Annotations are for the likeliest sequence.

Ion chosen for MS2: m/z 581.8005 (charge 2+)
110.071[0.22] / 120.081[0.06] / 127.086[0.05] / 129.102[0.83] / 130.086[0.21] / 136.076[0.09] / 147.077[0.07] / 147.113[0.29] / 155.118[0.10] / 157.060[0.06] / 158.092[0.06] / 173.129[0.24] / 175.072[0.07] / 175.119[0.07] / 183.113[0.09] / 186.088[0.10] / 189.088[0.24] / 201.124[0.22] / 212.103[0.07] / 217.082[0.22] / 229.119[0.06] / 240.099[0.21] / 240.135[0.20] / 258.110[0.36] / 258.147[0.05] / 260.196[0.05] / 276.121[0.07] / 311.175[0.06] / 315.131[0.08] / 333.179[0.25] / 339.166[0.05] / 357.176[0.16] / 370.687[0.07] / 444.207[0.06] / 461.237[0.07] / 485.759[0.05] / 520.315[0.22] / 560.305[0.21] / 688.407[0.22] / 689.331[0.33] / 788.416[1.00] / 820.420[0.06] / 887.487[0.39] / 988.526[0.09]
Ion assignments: 147.113 -> y1+ +K, 333.179 -> y3+ +GE, 461.237 -> y4+ +Q, 560.305 -> y5+ +V, 788.416 -> y7+ +VE, 887.487 -> y8+ +V, 988.526 -> y9+ +T, 175.072 -> b2+ +SS, 276.121 -> b3+ +T, 129.102 -> y1-H2O+, 130.086 -> y1-NH3+, 258.147 -> y2-H2O+, 444.207 -> y4-NH3+, 157.060 -> b2-H2O+, 258.110 -> b3-H2O+, 357.176 -> b4-H2O+, 147.077 -> a2+, 158.092 -> int(QG-CO), 173.129 -> int(TV-CO), 183.113 -> int(TV-H2O), 186.088 -> int(QG), 189.088 -> int(ST), 201.124 -> int(TV), 229.119 -> int(VE), 315.131 -> int(QGE)
Top candidate: SSTVVEVQGEK, 99%
Molecular formula: C48H83N13O20
Calculated mass: 1161.5877 Da
Precursor error: -1.1 ppm
Explained intensity: 69%
Backbone bonds with an ion: 7 of 10
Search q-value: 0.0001
Precursor neutral mass: 1161.586 Da

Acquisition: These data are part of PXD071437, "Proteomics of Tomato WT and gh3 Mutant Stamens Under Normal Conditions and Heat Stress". Sampled organism(s): Solanum lycopersicum. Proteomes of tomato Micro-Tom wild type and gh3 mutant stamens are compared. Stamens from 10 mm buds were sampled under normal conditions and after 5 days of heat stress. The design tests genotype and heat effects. Conditions of this sample: strain: Micro-Tom; material: stamens from 10 mm floral buds. The proteins were cleaved with trypsin. Recorded on Q Exactive.